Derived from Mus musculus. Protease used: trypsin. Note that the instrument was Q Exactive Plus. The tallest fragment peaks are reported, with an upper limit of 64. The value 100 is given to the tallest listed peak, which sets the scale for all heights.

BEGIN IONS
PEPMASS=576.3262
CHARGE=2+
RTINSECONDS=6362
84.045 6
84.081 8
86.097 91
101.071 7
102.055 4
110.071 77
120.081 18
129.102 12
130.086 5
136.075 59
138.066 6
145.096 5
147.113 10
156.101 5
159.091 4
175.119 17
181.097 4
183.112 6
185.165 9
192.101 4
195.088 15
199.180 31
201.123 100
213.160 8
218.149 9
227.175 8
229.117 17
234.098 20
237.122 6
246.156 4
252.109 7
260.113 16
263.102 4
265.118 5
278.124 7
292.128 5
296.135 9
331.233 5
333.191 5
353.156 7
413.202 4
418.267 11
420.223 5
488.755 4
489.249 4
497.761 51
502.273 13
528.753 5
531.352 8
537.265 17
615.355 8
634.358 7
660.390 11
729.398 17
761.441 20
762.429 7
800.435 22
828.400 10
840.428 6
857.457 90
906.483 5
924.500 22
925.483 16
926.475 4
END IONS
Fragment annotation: 84.045: Imm-Q-NH3; 84.081: Imm-K-NH3; 86.097: Imm-L/I; 101.071: Imm-Q; 129.102: y1-H2O; 130.086: y1-NH3; 136.075: Imm-Y; 147.113: y1; 159.091: Imm-W; 199.180: a2; 227.175: b2; 333.191: y2; 420.223: y3; 634.358: y5; 762.429: y6; 925.483: y7
Interpretation: LIYQTLSWK (prob. 99%)
Formula: C56H86N12O14
Calculated mass: 1150.6386 Da
Mass error: -0.7 ppm
Share of listed intensity explained: 28%
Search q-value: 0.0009
Residues whose order the peaks leave open: T5-L6